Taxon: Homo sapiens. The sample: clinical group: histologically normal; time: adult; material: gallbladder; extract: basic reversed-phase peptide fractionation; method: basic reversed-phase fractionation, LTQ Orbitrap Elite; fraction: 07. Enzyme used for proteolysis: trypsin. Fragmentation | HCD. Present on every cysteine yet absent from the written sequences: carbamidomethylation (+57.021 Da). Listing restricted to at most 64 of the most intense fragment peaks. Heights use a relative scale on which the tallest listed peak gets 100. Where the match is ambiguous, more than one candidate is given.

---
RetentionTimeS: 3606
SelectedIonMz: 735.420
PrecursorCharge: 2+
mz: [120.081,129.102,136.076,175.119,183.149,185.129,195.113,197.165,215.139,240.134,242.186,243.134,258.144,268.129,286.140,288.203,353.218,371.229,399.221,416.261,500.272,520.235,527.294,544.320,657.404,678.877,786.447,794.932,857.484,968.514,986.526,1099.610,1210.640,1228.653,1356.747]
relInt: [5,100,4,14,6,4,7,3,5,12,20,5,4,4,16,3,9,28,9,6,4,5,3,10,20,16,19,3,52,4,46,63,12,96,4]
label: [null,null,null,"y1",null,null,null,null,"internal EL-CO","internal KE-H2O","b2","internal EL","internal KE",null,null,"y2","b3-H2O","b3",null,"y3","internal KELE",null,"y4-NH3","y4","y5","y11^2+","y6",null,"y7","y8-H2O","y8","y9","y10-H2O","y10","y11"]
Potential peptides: {"IKELEAEIQQLR": 0.99}
Modified residues: none
Formula: C64H112N18O21
Calculated mass: 1468.8249 Da
Cleavages seen: 11 of 11
Organism: Homo sapiens
Precursor neutral mass: 1468.825 Da
Stretches of unproven order: none